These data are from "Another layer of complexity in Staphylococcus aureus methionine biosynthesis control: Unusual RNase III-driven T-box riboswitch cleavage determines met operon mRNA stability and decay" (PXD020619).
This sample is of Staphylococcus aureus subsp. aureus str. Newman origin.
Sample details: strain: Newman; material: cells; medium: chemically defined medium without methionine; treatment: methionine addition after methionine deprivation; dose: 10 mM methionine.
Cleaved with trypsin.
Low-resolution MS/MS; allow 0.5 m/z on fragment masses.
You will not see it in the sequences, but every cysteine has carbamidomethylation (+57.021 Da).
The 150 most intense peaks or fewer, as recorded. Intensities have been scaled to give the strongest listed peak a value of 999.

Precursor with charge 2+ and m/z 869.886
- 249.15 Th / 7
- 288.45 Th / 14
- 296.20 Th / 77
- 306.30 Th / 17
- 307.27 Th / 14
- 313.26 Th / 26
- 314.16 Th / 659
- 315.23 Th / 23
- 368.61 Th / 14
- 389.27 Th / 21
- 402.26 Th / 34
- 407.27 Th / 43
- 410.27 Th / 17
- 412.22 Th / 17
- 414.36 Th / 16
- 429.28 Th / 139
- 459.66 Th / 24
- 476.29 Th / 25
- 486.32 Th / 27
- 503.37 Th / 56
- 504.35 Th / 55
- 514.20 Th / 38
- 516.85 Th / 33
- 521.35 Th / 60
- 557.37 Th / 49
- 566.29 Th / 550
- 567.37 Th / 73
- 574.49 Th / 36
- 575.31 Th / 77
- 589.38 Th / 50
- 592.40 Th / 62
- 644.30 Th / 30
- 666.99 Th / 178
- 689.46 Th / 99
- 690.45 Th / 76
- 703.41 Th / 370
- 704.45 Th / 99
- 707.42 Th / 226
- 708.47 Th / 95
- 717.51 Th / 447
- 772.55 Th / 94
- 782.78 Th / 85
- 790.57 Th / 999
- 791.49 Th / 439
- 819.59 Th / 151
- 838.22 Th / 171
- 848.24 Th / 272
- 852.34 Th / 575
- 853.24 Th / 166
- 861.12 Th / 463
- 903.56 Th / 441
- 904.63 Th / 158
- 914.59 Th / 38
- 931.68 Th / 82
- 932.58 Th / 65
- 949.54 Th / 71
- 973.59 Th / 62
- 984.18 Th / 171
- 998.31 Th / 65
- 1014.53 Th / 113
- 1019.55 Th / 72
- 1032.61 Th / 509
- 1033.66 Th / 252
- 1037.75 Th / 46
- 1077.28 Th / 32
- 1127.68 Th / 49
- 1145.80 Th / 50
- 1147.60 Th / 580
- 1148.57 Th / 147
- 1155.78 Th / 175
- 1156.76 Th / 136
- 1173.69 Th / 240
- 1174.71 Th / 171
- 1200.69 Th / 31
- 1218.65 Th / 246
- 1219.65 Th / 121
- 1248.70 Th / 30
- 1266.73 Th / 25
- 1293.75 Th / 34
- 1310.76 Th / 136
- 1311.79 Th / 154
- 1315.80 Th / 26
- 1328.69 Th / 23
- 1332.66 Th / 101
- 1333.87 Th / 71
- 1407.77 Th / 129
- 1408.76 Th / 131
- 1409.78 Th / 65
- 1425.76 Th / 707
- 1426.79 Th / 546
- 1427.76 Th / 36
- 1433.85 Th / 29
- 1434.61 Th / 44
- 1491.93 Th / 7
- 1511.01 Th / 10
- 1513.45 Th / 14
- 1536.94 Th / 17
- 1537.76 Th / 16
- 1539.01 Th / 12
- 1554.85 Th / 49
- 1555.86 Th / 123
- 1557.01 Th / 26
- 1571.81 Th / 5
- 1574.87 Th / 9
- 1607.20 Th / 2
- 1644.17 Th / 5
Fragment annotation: 314.16 y2, 429.28 y3, 566.29 y4, 703.41 y5, 790.57 y6, 903.56 y7, 1032.61 y8, 516.85 y8²⁺, 1147.60 y9, 1218.65 y10, 1332.66 y11, 666.99 y11²⁺, 1433.85 y12, 717.51 y12²⁺, 819.59 y14²⁺, 306.30 b3, 407.27 b4, 521.35 b5, 592.40 b6, 707.42 b7, 949.54 b9, 1173.69 b11, 1310.76 b12, 1425.76 b13, 1554.85 b14, 296.20 y2-H2O, 1014.53 y8-H2O, 1200.69 y10-H2O, 389.27 b4-H2O, 503.37 b5-H2O, 575.31 b6-NH3, 689.46 b7-H2O, 1019.55 b10-NH3, 1293.75 b12-NH3, 1407.77 b13-H2O, 1408.76 b13-NH3, 861.12 prec-H2O²⁺, 567.37 y4+i, 704.45 y5+i, 708.47 b7+i, 791.49 y6+i, 904.63 y7+i, 1033.66 y8+i, 1148.57 y9+i, 1174.71 b11+i, 1219.65 y10+i, 1409.78 b13-NH3+i, 1426.79 b13+i
Match: TGFTNADELSHHDER(+10) (0.99)
PTMs: a heavy SILAC label on R15 | Chemical formula: C65[13C]6H105N19[15N]4O28 | Explained intensity: 75% | Bond coverage: 13 of 14 | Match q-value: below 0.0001 | Species: Staphylococcus aureus | Stretches of unproven order: G2-F3